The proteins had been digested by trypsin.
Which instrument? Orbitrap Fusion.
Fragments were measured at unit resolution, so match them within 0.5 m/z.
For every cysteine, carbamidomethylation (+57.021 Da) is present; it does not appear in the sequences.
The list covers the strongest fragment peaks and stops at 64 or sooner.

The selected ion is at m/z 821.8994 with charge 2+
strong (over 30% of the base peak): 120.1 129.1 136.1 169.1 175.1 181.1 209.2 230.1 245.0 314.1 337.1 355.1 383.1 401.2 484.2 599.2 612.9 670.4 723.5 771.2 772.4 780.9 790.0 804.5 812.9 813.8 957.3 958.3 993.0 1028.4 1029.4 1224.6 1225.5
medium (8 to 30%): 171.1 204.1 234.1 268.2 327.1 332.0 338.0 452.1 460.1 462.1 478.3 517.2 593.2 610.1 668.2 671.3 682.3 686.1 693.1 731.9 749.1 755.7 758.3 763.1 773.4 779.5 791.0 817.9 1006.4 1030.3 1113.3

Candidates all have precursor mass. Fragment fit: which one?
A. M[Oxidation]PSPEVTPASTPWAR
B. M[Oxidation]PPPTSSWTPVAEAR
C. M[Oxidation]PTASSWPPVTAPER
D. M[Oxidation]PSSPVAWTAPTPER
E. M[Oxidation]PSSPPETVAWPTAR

Option D: M[Oxidation]PSSPVAWTAPTPER. For the b and y ions, the match counts are 4 for A, 2 for B, 3 for C, 12 for D and 7 for E.

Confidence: 99%
Annotation: 120.1 (a1), 175.1 (y1), 245.0 (b2), 314.1 (b3-H2O), 332.0 (b3), 401.2 (y3), 599.2 (y5), 612.9 (y11²⁺), 668.2 (b7-H2O), 670.4 (y6), 671.3 (y6 iso1), 771.2 (y7), 772.4 (y7 iso1), 812.9 (precursor-H2O²⁺), 957.3 (y8), 958.3 (y8 iso1), 1028.4 (y9), 1224.6 (y11)